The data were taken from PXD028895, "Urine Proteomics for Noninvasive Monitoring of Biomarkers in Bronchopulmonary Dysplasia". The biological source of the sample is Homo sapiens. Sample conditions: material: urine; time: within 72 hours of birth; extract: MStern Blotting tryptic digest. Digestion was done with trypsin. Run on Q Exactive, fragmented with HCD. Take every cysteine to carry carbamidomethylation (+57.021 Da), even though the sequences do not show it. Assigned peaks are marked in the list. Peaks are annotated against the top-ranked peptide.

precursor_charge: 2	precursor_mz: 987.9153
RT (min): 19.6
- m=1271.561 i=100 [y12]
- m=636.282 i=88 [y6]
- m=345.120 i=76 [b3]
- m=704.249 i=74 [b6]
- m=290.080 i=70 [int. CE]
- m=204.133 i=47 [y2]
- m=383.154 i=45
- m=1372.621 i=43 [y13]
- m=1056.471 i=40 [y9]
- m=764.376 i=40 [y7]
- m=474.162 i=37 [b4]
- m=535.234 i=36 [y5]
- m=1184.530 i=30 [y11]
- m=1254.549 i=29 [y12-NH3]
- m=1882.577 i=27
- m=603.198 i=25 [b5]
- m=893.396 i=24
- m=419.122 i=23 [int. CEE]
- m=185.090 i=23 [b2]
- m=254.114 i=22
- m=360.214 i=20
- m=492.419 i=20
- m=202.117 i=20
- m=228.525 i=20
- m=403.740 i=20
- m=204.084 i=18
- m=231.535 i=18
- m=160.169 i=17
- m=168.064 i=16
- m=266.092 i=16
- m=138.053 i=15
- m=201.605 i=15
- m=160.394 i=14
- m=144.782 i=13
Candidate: [Formyl]-GVCEETSGAYEKTDTDGK, 90%
Elemental formula: C79H123N21O36S
Calculated monoisotopic mass: 1973.8160 Da
Precursor mass error: +0.0 ppm
Intensity explained: 68%